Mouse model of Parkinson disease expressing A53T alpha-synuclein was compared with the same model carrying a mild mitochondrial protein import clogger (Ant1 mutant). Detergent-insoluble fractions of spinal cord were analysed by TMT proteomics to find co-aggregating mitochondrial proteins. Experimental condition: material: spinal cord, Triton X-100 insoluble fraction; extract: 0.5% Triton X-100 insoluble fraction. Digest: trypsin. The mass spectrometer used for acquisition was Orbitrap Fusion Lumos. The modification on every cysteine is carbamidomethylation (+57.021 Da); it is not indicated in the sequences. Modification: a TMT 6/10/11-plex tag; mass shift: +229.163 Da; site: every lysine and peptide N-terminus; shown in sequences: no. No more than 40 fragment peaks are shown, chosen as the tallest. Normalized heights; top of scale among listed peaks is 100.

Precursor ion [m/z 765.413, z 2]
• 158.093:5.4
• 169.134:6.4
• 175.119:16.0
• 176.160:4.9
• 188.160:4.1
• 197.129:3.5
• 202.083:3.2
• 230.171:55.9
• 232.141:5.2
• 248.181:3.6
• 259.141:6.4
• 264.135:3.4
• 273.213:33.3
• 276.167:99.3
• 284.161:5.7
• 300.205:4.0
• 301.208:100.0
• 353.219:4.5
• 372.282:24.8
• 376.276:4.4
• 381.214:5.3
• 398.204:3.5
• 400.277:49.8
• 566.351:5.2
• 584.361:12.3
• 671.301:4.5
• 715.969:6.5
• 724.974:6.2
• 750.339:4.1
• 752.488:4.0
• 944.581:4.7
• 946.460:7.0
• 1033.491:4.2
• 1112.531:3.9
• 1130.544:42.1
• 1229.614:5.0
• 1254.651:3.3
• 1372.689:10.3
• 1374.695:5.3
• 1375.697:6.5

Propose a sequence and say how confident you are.
1. AVPSPVSNSADTR [0.99]

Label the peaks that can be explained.
158.093 (y1-NH3), 169.134 (int. VP-CO), 175.119 (y1), 197.129 (int. VP), 202.083 (int. SN), 230.171 (cleaved tag), 259.141 (y2-NH3), 273.213 (a1), 276.167 (y2), 284.161 (int. VPS), 301.208 (b1), 372.282 (a2), 381.214 (int. VPSP), 398.204 (int. PVSN), 400.277 (b2), 566.351 (b4-H2O), 584.361 (b4), 750.339 (y7), 946.460 (y9), 1033.491 (y10), 1112.531 (y11-H2O), 1130.544 (y11), 1229.614 (y12), 1254.651 (b11)

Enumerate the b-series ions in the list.
b1, b2, b4 and b11.

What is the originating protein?
Laminin subunit beta-2 (Lamb2, Q61292), residues 1354 to 1366.